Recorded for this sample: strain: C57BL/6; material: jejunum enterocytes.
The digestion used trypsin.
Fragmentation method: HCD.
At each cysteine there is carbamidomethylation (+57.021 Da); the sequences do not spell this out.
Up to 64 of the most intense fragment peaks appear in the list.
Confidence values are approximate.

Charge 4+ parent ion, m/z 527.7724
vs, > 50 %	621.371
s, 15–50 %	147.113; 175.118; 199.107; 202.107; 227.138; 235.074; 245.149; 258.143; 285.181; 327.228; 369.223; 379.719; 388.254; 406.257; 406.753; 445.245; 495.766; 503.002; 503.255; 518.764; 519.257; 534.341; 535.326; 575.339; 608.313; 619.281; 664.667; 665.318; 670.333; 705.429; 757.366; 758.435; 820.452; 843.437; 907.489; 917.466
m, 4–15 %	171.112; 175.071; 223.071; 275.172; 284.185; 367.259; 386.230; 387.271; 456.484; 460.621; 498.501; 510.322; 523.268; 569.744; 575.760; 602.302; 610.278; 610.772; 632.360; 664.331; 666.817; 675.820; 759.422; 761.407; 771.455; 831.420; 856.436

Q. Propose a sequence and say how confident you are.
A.
  VGEHNGGRDLDSLHSFVLR: 99%

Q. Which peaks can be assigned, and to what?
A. 175.118 = y1, 258.143 = a3, 379.719 = y6++, 387.271 = y3, 456.484 = y16++++, 503.002 = y18++++, 503.255 = y18++++ M+1, 523.268 = precursor-H2O++++, 534.341 = y4, 575.760 = b11++, 608.313 = y16+++, 610.278 = b12-H2O++, 610.772 = b12-NH3++, 619.281 = b12++, 621.371 = y5, 666.817 = b13-H2O++, 670.333 = y18+++, 675.820 = b13++, 758.435 = y6, 843.437 = y15++
Probably co-isolated: M(ox)SDGLFLQK/2 at m/z 527.77, with 147.113 = y1, 235.074 = b2, 275.172 = y2, 388.254 = y3, 535.326 = y4, 705.429 = y6, 820.452 = y7, 907.489 = y8